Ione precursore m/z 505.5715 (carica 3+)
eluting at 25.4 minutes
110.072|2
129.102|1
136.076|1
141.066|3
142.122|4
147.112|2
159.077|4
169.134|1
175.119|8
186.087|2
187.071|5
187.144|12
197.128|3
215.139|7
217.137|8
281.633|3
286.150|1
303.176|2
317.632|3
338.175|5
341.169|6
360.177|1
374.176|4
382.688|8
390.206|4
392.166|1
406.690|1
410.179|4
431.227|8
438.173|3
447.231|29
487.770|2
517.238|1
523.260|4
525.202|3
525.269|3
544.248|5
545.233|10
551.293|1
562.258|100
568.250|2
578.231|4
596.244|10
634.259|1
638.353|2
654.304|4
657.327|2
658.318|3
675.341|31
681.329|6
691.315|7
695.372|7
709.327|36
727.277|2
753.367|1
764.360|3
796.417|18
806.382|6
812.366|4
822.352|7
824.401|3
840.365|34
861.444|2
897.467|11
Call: GEGGHSALMIN(deam)GSQR
Posterior probability: 0.99
Runners-up: none
Molecular formula: C60H99N21O23S | Theoretical neutral mass: 1513.6943 Da | Precursor error: -1.1 ppm | Share of listed intensity explained: 71% | Backbone bonds with an ion: 11 of 14 | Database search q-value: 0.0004 | Neutral mass: 1513.693 Da | Order not fixed by the main ion series: G1-E2, G3-H5
Peaks accounted for: y(1) (175.119); y(2) (303.176); y(3) (390.206); y(4) (447.231); y(5) (562.258); y(5)++ (281.633); y(6) (675.341); y(6)++ (338.175); y(7) (806.382); b(2) (187.071); b(5) (438.173); b(6) (525.202); b(7) (596.244); b(8) (709.327); b(9) (840.365); y(2)-NH3 (286.150); y(5)-H2O (544.248); y(5)-NH3 (545.233); y(6)-H2O (657.327); y(6)-NH3 (658.318); b(7)-H2O (578.231); b(8)-H2O (691.315); b(9)-H2O (822.352); a(2) (159.077); a(5) (410.179); a(7) (568.250); a(8) (681.329); a(9) (812.366); immonium H (110.072)

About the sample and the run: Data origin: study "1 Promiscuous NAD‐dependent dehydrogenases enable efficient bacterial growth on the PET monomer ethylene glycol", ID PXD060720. The specimen is from Paracoccus denitrificans SD1. Peptides were produced with trypsin as the protease. MS/MS on Orbitrap Exploris 480, fragmentation by HCD.